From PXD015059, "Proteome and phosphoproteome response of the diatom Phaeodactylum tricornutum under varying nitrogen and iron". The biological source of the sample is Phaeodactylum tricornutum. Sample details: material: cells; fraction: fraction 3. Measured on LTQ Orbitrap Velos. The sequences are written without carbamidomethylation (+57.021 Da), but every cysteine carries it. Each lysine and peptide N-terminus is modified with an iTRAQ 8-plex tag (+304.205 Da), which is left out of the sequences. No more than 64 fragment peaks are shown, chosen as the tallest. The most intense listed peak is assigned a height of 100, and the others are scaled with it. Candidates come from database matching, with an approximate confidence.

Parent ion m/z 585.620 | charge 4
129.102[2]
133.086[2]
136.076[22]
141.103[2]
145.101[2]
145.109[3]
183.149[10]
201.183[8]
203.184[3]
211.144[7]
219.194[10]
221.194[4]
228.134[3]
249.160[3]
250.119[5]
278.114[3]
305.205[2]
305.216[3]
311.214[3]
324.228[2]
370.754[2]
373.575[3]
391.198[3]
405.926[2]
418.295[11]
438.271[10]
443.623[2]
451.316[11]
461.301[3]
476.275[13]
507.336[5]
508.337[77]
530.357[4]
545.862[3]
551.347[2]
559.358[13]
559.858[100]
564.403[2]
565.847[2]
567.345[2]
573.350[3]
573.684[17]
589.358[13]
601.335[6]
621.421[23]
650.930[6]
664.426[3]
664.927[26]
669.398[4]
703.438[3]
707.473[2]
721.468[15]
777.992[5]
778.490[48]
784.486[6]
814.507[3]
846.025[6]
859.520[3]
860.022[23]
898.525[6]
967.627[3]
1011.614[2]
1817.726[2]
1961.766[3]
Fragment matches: 136.076 is imm. Y; 183.149 is int LP-CO; 211.144 is int LP; 228.134 is int NL; 250.119 is int NY-CO; 278.114 is int NY; 305.216 is whole tag; 311.214 is y3(2+); 324.228 is int PII; 391.198 is int INY; 438.271 is int PIIN; 451.316 is y1; 476.275 is b2; 508.337 is y2; 530.357 is int PK; 551.347 is b5-NH3(2+); 559.858 is b5(2+); 589.358 is b3; 601.335 is int PIINY; 621.421 is y3; 664.927 is b7(2+); 721.468 is b8(2+); 778.490 is b9(2+); 784.486 is y4; 860.022 is b10(2+); 898.525 is y5; 967.627 is int PKPIIN; 1011.614 is y6
Top hit: GNLPKPIINYIGK 99%
Elemental formula: C88[13C]21H183N26[15N]3O26; Theoretical neutral mass: 2338.4505 Da; Cleavages seen: 9 of 12